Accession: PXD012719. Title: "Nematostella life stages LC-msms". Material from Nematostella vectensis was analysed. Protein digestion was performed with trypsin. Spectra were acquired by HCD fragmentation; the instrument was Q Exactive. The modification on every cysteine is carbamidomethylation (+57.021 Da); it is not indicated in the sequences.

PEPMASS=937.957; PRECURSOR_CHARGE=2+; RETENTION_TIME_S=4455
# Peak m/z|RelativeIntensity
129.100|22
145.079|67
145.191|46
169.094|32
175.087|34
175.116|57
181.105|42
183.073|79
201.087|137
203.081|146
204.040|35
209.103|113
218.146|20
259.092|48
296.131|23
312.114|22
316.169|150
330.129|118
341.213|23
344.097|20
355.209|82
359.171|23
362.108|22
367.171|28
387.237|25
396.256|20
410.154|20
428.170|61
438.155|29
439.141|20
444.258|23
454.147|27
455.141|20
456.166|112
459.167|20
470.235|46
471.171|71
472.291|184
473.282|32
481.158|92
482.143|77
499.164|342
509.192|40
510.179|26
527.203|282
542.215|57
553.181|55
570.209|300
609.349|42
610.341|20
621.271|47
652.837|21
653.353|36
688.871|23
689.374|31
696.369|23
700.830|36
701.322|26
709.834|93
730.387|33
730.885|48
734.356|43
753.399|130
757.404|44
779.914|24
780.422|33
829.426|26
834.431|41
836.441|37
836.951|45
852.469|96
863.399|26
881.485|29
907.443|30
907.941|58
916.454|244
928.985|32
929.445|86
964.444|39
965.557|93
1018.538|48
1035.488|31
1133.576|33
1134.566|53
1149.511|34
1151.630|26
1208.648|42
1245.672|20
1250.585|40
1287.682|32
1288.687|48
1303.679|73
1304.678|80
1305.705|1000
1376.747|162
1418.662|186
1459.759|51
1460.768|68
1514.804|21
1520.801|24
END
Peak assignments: y1 = 175.116, y4 = 472.291, y5 = 609.349, y6 = 696.369, y7 = 753.399, y8 = 852.469, y9 = 965.557, y10 = 1151.630, y11 = 1208.648, y12 = 1305.705, y12^2+ = 653.353, y13 = 1376.747, y13^2+ = 688.871, y14^2+ = 757.404, y16^2+ = 836.441, b1 = 204.040, b3 = 362.108, b4 = 499.164, b5 = 570.209, y12-H2O = 1287.682, y12-NH3 = 1288.687, b3-H2O = 344.097, b4-H2O = 481.158, a5 = 542.215, precursor-NH3^2+ = 929.445, internal-HA = 209.103, internal-GTHA = 367.171, y13^2+ M+1 = 689.374
Top candidate: (carb)-CGTHAPGWIVGSHPSLR
Match confidence: 90%
Modifications: carbamylation on the N-terminus
Theoretical neutral mass: 1873.9006 Da
Matched intensity: 45%
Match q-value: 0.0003